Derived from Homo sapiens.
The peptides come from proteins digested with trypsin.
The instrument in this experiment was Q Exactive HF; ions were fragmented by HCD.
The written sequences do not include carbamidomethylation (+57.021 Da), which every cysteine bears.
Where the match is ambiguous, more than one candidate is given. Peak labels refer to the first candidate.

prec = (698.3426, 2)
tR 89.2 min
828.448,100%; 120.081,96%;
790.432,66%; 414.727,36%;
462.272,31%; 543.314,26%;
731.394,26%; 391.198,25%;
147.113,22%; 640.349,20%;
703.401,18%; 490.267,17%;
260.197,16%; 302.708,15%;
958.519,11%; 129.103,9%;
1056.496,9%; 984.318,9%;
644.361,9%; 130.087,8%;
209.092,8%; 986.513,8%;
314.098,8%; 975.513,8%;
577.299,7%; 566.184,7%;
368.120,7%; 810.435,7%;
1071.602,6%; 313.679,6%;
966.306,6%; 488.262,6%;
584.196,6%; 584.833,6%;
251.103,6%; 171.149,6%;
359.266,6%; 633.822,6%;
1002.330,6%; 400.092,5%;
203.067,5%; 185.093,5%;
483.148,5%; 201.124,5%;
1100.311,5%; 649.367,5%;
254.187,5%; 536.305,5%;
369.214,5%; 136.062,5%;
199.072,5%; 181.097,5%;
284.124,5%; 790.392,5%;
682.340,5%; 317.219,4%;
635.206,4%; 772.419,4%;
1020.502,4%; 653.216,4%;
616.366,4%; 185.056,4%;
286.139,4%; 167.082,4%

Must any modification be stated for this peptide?
Yes, list phosphorylation on S4.

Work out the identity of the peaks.
129.10 -> y1-H2O; 130.09 -> y1-NH3; 147.11 -> y1; 209.09 -> b2-H2O; 260.20 -> y2; 359.27 -> y3; 536.31 -> y10-H3PO4²⁺; 584.83 -> y11-H3PO4²⁺; 616.37 -> y5; 633.82 -> y11²⁺; 682.34 -> b7-H3PO4; 703.40 -> y6; 772.42 -> y7-H2O; 790.43 -> y7; 958.52 -> y9-H3PO4; 1056.50 -> y9; 1071.60 -> y10-H3PO4

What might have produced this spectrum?
EPIS(+79.97)VSSEQVLK
How sure: secure
Also possible: nothing close

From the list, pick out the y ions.
y1, y2, y3, y5, y6, y7, y9 and y11.

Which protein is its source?
Carbonic anhydrase 2 (CA2, P00918), residues 213 to 224.